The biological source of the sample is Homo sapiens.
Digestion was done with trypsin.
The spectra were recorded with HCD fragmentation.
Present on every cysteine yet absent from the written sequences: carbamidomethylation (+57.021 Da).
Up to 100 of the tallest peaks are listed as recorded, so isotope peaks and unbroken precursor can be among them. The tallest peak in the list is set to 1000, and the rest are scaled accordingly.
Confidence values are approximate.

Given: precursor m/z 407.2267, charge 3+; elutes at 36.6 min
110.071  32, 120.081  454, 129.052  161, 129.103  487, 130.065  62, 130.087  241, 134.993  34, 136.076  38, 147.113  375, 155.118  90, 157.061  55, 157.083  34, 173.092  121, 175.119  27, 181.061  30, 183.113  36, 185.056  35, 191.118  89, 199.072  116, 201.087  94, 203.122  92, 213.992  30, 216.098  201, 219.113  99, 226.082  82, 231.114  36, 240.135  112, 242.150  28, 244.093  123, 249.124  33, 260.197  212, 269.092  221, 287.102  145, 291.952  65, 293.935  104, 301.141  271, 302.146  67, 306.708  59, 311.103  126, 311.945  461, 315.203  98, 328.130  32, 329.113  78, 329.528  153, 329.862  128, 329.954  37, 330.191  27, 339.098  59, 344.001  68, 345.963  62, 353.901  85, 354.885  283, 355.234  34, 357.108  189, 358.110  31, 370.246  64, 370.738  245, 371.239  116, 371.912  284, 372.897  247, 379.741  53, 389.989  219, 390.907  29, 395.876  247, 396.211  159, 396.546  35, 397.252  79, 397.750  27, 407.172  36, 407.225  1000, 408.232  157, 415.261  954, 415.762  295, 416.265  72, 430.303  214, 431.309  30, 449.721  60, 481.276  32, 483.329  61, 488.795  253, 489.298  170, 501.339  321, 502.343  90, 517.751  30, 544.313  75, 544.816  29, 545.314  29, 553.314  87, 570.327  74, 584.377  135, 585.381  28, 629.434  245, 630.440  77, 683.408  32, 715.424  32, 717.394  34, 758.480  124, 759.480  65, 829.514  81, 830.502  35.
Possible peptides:
- NEFAEKAGIIK (confidence 99%)
Mods: none | Protein: Trafficking protein particle complex subunit 13 (TRAPPC13, A5PLN9) | Residues: 259-269 | Species: Homo sapiens | Residues whose order the peaks leave open: G8-I9
Interpreted peaks: immonium F at 120.081 | y1-H2O+ at 129.103 | y1-NH3+ at 130.087 | y1+ at 147.113 | a2+ at 216.098 | b2-H2O+ at 226.082 | int. AGI at 242.150 | b2+ at 244.093 | y2+ at 260.197 | y6-NH3++ at 306.708 | int. AGII at 355.234 | int. KAGI at 370.246 | y7-H2O++ at 370.738 | y7-H2O++ M+1 at 371.239 | y7++ at 379.741 | precursor+++ at 407.225 | y8++ at 415.261 | y8++ M+1 at 415.762 | y8++ M+2 at 416.265 | y4+ at 430.303 | y4+ M+1 at 431.309 | y9++ at 488.795 | y9++ M+1 at 489.298 | y5+ at 501.339 | y5+ M+1 at 502.343 | y10-H2O++ at 544.313 | y10-H2O++ M+1 at 544.816 | y10-H2O++ M+2 at 545.314 | y10++ at 553.314 | y6+ at 629.434 | y6+ M+1 at 630.440 | y7+ at 758.480 | y7+ M+1 at 759.480 | y8+ at 829.514